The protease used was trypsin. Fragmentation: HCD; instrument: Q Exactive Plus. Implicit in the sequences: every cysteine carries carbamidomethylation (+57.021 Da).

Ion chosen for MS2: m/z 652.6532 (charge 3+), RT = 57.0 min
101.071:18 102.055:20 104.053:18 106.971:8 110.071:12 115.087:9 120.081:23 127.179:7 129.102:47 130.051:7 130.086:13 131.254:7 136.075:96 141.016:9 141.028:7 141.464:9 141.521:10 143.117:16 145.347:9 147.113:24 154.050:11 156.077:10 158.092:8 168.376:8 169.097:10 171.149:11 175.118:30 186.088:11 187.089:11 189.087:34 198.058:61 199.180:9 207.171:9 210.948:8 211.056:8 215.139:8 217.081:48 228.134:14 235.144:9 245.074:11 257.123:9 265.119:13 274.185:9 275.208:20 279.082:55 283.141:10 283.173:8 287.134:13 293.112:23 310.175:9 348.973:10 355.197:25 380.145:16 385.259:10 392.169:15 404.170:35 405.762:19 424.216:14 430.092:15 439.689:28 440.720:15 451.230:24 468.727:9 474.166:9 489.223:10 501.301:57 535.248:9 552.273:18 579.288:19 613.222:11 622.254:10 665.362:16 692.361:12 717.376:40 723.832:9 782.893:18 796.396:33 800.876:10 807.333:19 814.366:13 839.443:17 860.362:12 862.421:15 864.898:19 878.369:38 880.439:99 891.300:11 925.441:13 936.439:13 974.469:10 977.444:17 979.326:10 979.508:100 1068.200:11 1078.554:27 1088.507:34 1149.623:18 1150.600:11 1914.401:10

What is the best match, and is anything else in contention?
1) M(+15.99)MLETGQAVVYSEPEKK	85%
2) MM(+15.99)LETGQAVVYSEPEKK	15%

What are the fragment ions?
101.071 → immonium Q
102.055 → immonium E
104.053 → immonium M
129.102 → y1-H2O
130.086 → y1-NH3
136.075 → immonium Y
147.113 → y1
257.123 → GQA internal
275.208 → y2
279.082 → b2
287.134 → TGQ internal
355.197 → PEK internal
380.145 → YSE internal
392.169 → b3
440.720 → y7(2+)
501.301 → y4
622.254 → b5
717.376 → y6
782.893 → y14(2+)
807.333 → b7
839.443 → y15(2+)
860.362 → b8-H2O
862.421 → y7-H2O
878.369 → b8
880.439 → y7
977.444 → b9
979.508 → y8
1149.623 → y10

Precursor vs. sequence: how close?
The calculated m/z equals 652.6533; accordingly, the error equals -0.1 ppm.

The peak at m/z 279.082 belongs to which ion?
Assignment for m/z 279.082: b2, i.e. the first 2 residues (MM), charge 1+.

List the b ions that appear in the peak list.
b2, b3, b5, b7, b8 and b9.

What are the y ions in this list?
y1, y2, y4, y6, y7, y8, y10, y14 and y15.